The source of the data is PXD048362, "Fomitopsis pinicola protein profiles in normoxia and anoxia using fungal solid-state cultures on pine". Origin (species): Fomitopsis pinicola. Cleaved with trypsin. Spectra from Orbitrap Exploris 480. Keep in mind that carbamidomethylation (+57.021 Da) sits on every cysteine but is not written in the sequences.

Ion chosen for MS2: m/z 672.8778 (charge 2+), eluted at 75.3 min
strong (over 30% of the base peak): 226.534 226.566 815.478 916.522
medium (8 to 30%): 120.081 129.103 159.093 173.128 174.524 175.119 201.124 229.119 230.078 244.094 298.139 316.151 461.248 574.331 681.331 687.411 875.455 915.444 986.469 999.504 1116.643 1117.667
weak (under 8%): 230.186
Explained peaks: 175.119 is y1, 461.248 is y4, 574.331 is y5, 687.411 is y6, 815.478 is y7, 916.522 is y8, 1116.643 is y10, 229.119 is b2, 316.151 is b3, 298.139 is b3-H2O, 201.124 is a2
Best candidate: IDSLTQLIQASR (0.99)
PTMs: none
Calculated mass: 1343.7409 Da
Error: +0.1 ppm
Explained intensity: 43%
Bond coverage: 8 of 11
Precursor neutral mass: 1343.741 Da
Stretches of unproven order: I1-D2, Q9-S11